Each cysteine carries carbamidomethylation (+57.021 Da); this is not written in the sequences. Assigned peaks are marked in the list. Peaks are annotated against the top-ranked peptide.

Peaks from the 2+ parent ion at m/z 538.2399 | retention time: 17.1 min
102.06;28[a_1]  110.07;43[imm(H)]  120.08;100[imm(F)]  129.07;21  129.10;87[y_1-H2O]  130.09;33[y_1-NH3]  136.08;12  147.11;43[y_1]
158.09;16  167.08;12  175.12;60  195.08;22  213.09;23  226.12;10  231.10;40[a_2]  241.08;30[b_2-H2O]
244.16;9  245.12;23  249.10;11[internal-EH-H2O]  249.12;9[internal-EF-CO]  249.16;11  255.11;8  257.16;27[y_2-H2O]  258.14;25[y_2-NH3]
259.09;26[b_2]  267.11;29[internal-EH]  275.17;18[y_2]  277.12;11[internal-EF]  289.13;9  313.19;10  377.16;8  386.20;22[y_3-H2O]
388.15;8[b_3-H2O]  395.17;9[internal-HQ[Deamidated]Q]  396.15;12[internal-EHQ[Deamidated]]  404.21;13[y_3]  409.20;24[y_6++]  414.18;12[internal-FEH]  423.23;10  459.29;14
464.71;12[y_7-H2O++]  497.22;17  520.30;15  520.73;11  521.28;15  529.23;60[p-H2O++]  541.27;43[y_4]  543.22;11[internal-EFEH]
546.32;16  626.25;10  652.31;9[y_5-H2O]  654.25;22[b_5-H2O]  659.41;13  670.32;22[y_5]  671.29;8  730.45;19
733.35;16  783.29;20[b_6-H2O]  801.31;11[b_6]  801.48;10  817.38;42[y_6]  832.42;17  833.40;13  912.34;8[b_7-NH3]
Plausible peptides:
#1 EEFEHQ[Deamidated]QK: 99%
Monoisotopic mass: 1074.4618 Da
Error: +3.2 ppm
Backbone bonds with an ion: 6 of 7
Organism: Homo sapiens

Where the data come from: The sample was taken from Homo sapiens. Sample conditions: material: cell line; strain: A2780. Proteolytic enzyme: trypsin. Fragmentation was carried out by HCD.